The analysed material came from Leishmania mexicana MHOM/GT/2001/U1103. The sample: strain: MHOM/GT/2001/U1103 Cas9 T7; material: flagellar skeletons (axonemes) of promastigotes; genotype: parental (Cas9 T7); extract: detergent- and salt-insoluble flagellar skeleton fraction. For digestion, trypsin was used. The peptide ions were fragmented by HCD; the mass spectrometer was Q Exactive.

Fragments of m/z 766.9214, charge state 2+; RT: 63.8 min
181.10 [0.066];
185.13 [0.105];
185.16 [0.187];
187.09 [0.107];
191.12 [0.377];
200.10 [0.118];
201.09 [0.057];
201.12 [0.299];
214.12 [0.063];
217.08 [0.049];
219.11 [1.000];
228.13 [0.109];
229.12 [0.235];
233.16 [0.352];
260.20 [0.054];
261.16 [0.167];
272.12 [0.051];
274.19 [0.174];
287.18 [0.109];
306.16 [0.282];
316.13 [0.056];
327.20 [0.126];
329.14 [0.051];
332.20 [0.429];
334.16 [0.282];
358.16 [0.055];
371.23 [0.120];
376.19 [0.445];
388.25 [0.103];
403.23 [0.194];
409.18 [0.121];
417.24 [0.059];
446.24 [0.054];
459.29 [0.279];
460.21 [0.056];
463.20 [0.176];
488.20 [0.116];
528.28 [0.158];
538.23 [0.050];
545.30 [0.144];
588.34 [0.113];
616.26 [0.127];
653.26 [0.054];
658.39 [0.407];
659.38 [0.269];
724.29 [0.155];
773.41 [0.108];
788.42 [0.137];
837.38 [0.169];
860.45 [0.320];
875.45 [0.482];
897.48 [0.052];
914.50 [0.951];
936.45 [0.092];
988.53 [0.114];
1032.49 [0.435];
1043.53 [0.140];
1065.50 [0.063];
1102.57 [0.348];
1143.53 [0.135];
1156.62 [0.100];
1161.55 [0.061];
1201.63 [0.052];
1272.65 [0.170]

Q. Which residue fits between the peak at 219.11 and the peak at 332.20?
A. Here the gap is 113.09, a match for leucine or isoleucine (L/I) with its residue mass of 113.08.

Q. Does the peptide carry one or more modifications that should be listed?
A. No modification to report.

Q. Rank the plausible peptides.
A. FALVNLSEAEAQIK (0.99)

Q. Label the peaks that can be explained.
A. 191.12 -> a2, 219.11 -> b2, 260.20 -> y2, 272.12 -> internal-AEA, 327.20 -> internal-LVN, 329.14 -> internal-EAQ, 332.20 -> b3, 371.23 -> y3-NH3, 388.25 -> y3, 459.29 -> y4, 528.28 -> b5-NH3, 545.30 -> b5, 588.34 -> y5, 658.39 -> b6, 659.38 -> y6, 788.42 -> y7, 875.45 -> y8, 988.53 -> y9, 1102.57 -> y10, 1201.63 -> y11
Likely also present: FWEVIADEHGVDPTGSYQGDSDLQLER, charge 4, m/z 766.61; its peaks: 334.16 -> b2, 417.24 -> y3, 463.20 -> b3, 773.41 -> y6, 860.45 -> y7, 1032.49 -> y9